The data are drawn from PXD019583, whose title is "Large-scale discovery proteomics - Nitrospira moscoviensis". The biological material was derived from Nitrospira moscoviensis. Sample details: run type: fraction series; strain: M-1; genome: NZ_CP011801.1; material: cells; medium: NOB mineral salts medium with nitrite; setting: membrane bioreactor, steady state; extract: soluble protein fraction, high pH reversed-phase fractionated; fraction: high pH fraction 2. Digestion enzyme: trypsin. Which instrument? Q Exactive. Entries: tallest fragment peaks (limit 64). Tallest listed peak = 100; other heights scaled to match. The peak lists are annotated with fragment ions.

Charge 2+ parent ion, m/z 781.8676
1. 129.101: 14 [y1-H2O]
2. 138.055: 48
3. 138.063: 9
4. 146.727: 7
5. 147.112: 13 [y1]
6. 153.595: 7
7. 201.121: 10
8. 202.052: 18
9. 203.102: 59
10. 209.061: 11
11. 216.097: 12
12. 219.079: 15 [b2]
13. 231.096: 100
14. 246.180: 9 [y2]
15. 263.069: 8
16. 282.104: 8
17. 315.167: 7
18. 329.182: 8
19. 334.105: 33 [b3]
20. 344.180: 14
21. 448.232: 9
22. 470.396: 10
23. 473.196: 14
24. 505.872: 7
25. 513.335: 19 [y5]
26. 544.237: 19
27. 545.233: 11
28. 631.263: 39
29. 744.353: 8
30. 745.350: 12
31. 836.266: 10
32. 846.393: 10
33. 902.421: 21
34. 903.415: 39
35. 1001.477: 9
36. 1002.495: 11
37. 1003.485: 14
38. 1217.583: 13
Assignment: AM(+15.99)DATDDLSNPAVVK
Confidence in the match: high, 90%
Elemental formula: C64H107N17O26S; Calculated monoisotopic mass: 1561.7294 Da; Error: -5.6 ppm; Bond coverage: 5 of 14; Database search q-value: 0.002; Protein's organism: Nitrospira moscoviensis